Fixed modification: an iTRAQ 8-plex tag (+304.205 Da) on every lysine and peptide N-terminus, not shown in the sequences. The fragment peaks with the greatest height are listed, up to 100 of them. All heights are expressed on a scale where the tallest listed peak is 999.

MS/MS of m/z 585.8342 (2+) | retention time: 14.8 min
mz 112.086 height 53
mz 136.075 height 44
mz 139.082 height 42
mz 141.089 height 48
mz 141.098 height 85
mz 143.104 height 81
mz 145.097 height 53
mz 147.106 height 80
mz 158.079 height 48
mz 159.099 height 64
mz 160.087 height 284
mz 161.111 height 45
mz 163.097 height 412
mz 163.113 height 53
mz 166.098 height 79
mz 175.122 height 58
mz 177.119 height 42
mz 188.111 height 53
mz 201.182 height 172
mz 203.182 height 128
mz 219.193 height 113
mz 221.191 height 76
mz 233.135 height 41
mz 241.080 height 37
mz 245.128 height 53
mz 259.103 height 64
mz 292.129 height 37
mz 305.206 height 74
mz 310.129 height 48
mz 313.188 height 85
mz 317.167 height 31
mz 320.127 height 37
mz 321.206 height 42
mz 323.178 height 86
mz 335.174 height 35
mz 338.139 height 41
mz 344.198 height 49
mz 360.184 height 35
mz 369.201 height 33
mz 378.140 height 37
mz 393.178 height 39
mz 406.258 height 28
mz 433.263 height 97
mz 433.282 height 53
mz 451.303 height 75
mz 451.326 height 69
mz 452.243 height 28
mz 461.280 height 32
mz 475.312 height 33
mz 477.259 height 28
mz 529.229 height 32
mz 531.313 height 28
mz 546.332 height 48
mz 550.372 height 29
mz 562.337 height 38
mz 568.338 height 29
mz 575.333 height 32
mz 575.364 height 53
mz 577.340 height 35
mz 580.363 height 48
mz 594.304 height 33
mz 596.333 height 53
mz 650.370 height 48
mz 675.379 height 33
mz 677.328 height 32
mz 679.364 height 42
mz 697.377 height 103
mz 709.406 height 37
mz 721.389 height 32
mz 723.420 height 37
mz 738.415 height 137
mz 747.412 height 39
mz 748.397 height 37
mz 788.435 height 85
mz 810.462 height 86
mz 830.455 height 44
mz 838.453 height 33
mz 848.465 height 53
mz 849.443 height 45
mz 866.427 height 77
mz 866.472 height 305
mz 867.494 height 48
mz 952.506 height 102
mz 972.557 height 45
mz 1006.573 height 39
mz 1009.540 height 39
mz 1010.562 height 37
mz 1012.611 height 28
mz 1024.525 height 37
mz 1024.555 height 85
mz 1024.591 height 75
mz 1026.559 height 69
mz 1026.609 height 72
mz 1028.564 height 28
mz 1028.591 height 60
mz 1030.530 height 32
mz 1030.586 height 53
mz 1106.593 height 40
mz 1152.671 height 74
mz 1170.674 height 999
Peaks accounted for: y1 +R (175.122), y6 (738.415), b1 +Q (433.263), b2 +Y (596.333), b3 +T (697.377), b4 +L (810.462), y2-NH3 (245.128), y3-NH3 (344.198), y6-NH3 (721.389), b3-H2O (679.364), a2 (568.338), p-NH3²⁺ (577.340), p (1170.674), imm. R-NH3 (112.086), imm. Y (136.075)
Candidate: QYTLVSR - 0.90
PTMs: only the fixed ones | Formula: C45[13C]7H87N14[15N]O15 | Precursor mass error: -14.7 ppm | Bond coverage: 5 of 6 | Protein: CRISPR-associated protein (TEU_06660, A0A097QU69) | Protein's organism: Thermococcus eurythermalis | Precursor neutral mass: 1169.654 Da | Residues the ladder does not order: V5-S6

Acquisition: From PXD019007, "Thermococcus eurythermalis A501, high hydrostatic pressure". Derived from Thermococcus eurythermalis. Sample details: strain: A501; material: cells; medium: Thermococcales rich medium; genome: CP008887-CP008888. Proteins were subjected to digestion with trypsin. Source instrument: TripleTOF 5600.